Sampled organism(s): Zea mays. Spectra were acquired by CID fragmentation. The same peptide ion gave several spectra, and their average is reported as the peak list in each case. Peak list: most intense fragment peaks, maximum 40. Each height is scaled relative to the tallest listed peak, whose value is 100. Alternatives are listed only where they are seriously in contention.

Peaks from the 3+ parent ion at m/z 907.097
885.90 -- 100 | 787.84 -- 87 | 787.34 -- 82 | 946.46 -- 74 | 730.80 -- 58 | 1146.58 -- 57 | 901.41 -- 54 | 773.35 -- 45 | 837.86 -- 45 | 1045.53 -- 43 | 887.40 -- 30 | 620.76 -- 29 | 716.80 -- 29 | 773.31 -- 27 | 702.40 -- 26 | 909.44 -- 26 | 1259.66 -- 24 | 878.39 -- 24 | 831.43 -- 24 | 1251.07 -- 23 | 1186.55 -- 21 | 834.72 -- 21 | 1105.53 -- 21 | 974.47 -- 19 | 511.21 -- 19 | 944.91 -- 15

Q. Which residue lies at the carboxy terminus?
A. K = lysine.

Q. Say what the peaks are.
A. y6 at 702.40, y7 +E at 831.43, y8 +D at 946.46, y9 +V at 1045.53, y10 +T at 1146.58, y11 +I at 1259.66, y20++ at 1186.55, y21++ +E at 1251.07, b4 at 511.21, b6 +FD at 773.31, b10++ at 620.76, b12++ +GY at 730.80, b13++ +I at 787.34, b14++ +T at 837.86, b15++ +V at 887.40, b16++ +D at 944.91, b15-H2O++ at 878.39, b13++ 13C at 787.84

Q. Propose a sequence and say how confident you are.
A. AFEYFDKDHSGYITVDELEEALK
Certainty: very high
Competing matches: none

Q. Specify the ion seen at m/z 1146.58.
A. The peak at m/z 1146.58 belongs to y10, i.e. the last 10 residues (TVDELEEALK), charge 1+.

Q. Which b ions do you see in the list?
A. b4, b6, b10, b12, b13, b14, b15 and b16.